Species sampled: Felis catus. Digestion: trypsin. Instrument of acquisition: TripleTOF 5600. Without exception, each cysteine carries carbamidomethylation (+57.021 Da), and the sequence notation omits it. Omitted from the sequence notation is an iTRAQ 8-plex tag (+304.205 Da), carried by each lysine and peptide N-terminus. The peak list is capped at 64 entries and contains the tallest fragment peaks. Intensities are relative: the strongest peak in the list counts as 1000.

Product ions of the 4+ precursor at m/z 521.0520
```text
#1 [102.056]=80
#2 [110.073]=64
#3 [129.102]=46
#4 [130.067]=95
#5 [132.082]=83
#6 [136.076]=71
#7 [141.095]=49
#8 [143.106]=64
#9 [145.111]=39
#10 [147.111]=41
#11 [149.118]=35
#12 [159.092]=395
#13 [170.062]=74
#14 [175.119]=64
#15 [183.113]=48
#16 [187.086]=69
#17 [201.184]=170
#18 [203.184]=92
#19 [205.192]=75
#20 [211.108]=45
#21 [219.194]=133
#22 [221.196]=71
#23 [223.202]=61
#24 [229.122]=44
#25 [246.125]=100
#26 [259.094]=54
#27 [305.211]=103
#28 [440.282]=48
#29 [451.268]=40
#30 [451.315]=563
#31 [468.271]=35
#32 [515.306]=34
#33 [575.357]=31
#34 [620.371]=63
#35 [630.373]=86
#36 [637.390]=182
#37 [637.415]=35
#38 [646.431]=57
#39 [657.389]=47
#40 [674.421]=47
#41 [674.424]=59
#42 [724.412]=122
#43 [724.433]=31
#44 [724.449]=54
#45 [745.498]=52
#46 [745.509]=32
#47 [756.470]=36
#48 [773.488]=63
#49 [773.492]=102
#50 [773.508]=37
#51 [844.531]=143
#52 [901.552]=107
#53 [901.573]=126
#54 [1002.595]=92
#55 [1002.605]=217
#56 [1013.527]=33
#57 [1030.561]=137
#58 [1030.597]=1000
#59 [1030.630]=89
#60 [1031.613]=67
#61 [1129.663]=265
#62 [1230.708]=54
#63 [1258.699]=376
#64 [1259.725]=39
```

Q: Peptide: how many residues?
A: The peptide is 13 residues long.

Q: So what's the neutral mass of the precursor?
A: It is 2080.179 Da, since (m/z − 1.00728) × 4 gives that value.

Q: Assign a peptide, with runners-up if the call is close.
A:
  RNVVAGEVEVSWK | very high, 99%

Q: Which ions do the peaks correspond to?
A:
mz,ion
102.056,imm(E)
159.092,imm(W)
305.211,whole tag
451.315,y1
575.357,b2
620.371,y2-NH3
637.390,y2
646.431,a3
674.424,b3
724.433,y3
745.498,a4
756.470,b4-NH3
773.492,b4
844.531,b5
901.552,b6
1002.595,a7
1030.597,b7
1129.663,b8
1230.708,a9
1258.699,b9

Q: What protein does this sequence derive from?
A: Villin-1 (VIL1, A0ABI7YPH3), residues 146 to 158.

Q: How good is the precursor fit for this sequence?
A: Calculated m/z 521.0545 implies an error of -4.9 ppm.